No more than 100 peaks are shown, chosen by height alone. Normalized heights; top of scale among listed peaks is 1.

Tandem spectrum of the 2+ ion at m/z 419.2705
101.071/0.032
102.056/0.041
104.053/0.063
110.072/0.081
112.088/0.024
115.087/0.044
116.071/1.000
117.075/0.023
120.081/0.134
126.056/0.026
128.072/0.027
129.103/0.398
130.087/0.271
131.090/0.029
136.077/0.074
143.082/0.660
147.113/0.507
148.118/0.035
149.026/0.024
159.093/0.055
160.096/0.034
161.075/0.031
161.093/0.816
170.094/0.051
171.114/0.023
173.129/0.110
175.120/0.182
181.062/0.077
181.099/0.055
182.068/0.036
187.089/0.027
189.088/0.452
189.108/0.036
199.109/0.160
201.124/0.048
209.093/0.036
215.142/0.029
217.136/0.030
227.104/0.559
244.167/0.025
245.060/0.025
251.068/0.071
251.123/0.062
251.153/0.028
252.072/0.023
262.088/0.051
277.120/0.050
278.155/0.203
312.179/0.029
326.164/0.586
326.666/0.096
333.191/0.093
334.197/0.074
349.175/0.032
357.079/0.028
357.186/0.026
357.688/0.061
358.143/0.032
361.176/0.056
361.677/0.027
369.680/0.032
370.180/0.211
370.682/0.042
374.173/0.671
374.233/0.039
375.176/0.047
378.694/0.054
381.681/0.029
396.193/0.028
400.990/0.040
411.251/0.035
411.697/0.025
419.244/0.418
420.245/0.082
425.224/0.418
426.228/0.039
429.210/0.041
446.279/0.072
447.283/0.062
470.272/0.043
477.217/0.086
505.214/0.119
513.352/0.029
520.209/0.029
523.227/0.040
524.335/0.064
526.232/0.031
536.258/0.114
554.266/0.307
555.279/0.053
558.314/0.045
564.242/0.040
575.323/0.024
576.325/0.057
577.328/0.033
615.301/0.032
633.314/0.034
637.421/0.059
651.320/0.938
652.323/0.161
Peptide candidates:
1. SLILVHR [90%]
Mods: none | Chemical formula: C38H68N12O9 | Precursor error: +3.8 ppm | Share of listed intensity explained: 5% | Protein: Putative ATP-dependent helicase IRC3 (IRC3, Q06683) | Protein positions: 90-96 | Organism: Saccharomyces cerevisiae | Measured neutral mass: 836.526 Da | Order not shown by the fragments: S1-L2
Explained peaks: 110.072: imm(H); 112.088: imm(R-NH3); 173.129: a2; 175.120: y1; 201.124: b2; 312.179: y2; 411.251: y3; 524.335: y4; 637.421: y5

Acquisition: The sample derives from Saccharomyces cerevisiae. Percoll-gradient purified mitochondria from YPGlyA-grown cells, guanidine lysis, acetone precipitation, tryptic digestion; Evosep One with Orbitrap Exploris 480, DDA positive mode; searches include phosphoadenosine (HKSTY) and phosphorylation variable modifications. The proteins underwent trypsin digestion. Fragmentation method: HCD.